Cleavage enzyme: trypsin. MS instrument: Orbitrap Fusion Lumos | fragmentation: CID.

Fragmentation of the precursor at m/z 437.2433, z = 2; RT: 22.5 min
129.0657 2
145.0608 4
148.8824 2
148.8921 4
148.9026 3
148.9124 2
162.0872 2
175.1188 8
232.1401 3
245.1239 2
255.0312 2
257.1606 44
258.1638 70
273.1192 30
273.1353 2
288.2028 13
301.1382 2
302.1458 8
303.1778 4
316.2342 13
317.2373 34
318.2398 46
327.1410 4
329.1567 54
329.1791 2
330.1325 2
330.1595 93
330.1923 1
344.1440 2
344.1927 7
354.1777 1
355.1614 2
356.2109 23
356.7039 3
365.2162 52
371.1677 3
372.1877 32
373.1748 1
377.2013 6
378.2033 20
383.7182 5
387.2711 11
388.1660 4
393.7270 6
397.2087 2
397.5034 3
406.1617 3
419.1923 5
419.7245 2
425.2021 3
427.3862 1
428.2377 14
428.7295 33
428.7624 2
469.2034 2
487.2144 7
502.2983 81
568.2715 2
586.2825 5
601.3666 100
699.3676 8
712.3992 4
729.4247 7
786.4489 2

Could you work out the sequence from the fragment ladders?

The 2+ precursor ion, m/z 437.2433, has neutral mass 872.472 Da.

With water plus a proton (19.018) as the starting point, the y ladder from the C-terminus reads:
y1 175.1188: +156.1010 = R
y2 288.2028: +113.0840 = L/I
y3 387.2711: +99.0683 = V
y4 502.2983: +115.0272 = D
y5 601.3666: +99.0683 = V
y6 729.4247: +128.0581 = Q
y7 786.4489: +57.0242 = G
Final y -> MH+: 87.03 = S

Here is the b series, read from the N-terminus and starting from a proton (1.007):
b2 145.0608: +144.0535 = tentatively G + S, order unknown
b3 273.1192: +128.0584 = Q
b4 372.1877: +99.0685 = V
b5 487.2144: +115.0267 = D
b6 586.2825: +99.0681 = V
b7 699.3676: +113.0851 = L/I
The whole peptide (MH+ - H2O) lies 156.10 above the last b ion, matching R

Calculated mass 872.472 Da; matched peptide SGQVDVLR. Telling L from I takes more than these masses.

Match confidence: high
Peak identities: b(2) (145.06); y(1) (175.12); a(3) (245.12); b(3) (273.12); y(2) (288.20); a(4) (344.19); b(4)-H2O (354.18); b(4)-NH3 (355.16); y(6)-H2O²⁺ (356.21); y(6)-NH3²⁺ (356.70); y(6)²⁺ (365.22); b(4) (372.19); y(3) (387.27); y(7)²⁺ (393.73); prec-H2O²⁺ (428.24); prec-NH3²⁺ (428.73); b(5)-H2O (469.20); b(5) (487.21); y(4) (502.30); b(6)-H2O (568.27); b(6) (586.28); y(5) (601.37); b(7) (699.37); y(6)-NH3 (712.40); y(6) (729.42); y(7) (786.45)